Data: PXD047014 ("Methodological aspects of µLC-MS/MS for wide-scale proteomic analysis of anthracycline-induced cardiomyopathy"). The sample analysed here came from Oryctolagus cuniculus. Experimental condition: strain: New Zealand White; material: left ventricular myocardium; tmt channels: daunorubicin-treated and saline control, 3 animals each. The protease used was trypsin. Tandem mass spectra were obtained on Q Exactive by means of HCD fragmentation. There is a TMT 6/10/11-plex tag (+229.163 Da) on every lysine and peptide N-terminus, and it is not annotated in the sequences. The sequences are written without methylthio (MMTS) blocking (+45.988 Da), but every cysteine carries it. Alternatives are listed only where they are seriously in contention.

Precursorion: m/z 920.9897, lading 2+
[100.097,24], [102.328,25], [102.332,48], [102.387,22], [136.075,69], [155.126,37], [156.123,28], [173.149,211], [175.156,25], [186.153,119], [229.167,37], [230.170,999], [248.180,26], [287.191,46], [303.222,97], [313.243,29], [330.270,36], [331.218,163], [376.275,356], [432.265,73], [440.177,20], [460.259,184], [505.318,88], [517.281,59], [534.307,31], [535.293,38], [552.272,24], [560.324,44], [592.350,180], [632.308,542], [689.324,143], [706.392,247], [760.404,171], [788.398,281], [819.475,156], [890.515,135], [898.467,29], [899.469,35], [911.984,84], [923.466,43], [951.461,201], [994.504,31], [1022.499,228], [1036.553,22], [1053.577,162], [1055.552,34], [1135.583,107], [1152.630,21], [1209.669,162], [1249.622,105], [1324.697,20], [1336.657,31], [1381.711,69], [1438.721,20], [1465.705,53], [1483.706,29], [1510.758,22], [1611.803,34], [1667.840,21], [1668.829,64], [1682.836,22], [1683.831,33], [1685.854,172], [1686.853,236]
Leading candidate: TEGDGVYALNSEK (confidence 99%)
Calculated mass: 1839.9620 Da | Mass error: +1.5 ppm | Share of listed intensity explained: 77% | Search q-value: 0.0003 | Protein: Haptoglobin (HP, P19007) | Residues: 60-72 | Species: Oryctolagus cuniculus | Measured neutral mass: 1839.965 Da | Stretches of unproven order: none
Assignments:
immonium Y	136.075
intact tag	230.170
a1	303.222
b1	331.218
y1	376.275
a2	432.265
b2	460.259
y2	505.318
b3	517.281
y3	592.350
b4	632.308
b5	689.324
y4	706.392
a6	760.404
b6	788.398
y5	819.475
y6	890.515
parent-H2O++	911.984
a7	923.466
b7	951.461
a8	994.504
b8	1022.499
y7-NH3	1036.553
y7	1053.577
b9	1135.583
y9	1209.669
b10	1249.622
y10	1324.697
b11	1336.657
y11	1381.711
b12	1465.705
y12	1510.758